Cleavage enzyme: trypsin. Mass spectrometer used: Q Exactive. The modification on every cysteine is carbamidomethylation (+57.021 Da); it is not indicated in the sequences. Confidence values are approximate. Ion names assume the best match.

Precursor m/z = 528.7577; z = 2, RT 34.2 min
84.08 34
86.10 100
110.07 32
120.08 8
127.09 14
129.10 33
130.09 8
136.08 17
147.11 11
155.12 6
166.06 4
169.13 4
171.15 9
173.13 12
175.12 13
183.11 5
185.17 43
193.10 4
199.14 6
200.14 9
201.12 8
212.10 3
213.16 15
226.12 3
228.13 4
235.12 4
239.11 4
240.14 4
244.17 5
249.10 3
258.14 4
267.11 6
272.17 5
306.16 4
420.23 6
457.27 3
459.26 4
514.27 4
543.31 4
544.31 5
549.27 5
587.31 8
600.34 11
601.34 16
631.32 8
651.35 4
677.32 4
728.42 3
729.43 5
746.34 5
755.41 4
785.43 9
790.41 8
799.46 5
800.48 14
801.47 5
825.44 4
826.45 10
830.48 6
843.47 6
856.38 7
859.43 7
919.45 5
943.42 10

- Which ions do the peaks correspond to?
    86.10 immonium L/I
  84.08 immonium K-NH3
  129.10 y1-H2O
  136.08 immonium Y
  173.13 a2
  147.11 y1
  943.42 y8
  130.09 y1-NH3
  201.12 b2
  856.38 y7
  420.23 y3
  183.11 b2-H2O
  549.27 y4
  258.14 b3
  240.14 b3-H2O

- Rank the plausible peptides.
    LSGSYECLK, probability 99%

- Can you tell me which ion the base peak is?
  Ion immonium L/I is the peak at m/z 86.10: the immonium ion of leucine or isoleucine.

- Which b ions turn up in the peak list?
  b2 and b3.

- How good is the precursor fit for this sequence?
  The error is +4.8 ppm, given a calculated m/z of 528.7551.